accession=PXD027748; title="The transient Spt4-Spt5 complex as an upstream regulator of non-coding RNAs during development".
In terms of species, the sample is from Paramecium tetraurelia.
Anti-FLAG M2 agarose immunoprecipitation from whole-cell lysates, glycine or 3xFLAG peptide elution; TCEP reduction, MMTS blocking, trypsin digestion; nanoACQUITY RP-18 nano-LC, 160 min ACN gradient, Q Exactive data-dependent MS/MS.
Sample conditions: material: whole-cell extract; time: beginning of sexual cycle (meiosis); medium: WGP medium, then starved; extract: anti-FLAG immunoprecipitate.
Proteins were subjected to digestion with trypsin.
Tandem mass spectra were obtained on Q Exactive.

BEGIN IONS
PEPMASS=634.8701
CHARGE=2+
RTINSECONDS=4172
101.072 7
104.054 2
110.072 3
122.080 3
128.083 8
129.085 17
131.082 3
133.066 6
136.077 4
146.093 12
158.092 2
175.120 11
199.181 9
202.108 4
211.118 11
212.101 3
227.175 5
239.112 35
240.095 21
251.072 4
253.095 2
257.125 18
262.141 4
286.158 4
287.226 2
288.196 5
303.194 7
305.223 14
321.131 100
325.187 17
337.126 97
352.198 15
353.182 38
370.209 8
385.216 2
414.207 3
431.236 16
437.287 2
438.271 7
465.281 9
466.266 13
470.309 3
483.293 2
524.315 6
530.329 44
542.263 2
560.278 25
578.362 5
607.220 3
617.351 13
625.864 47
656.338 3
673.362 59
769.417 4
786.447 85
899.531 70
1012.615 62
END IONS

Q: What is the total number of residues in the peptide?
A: It contains 10 residues.

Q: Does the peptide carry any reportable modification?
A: None.

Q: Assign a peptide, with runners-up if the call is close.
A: {"QQIIILEQQR": 0.99}

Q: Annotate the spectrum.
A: y1 = 175.120; y3 = 431.236; y4 = 560.278; y5 = 673.362; y6 = 786.447; y7 = 899.531; y8 = 1012.615; b2 = 257.125; b3 = 370.209; b4 = 483.293; y1-NH3 = 158.092; y3-NH3 = 414.207; y4-H2O = 542.263; y5-NH3 = 656.338; y6-NH3 = 769.417; y6-NH3++ = 385.216; b2-H2O = 239.112; b2-NH3 = 240.095; b3-H2O = 352.198; b3-NH3 = 353.182; b4-H2O = 465.281; b4-NH3 = 466.266; b5-H2O = 578.362; a1 = 101.072; prec-H2O++ = 625.864; internal II-CO = 199.181; internal II = 227.175

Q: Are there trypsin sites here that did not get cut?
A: Zero missed sites.